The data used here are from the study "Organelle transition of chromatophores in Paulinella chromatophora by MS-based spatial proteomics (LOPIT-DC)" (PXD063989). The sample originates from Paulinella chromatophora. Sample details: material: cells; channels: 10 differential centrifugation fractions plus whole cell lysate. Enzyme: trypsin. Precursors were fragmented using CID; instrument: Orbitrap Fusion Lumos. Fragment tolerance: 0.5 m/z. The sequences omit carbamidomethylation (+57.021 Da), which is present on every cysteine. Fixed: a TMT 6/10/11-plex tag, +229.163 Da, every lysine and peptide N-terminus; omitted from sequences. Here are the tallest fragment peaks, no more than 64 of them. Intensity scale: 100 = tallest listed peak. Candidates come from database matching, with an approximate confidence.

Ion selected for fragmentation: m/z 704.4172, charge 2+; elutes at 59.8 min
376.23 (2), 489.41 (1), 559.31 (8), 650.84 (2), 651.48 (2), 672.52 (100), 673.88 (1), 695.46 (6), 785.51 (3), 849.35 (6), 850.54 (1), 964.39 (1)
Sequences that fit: {"TIDAM[Oxidation]AALK": "80%", "TIDAMASLK": "10%"}
Annotation, taking the likeliest candidate: 376.23 is y1; 489.41 is y2; 559.31 is b3; 695.46 is precursor-H2O++; 849.35 is y6; 850.54 is y6 isotope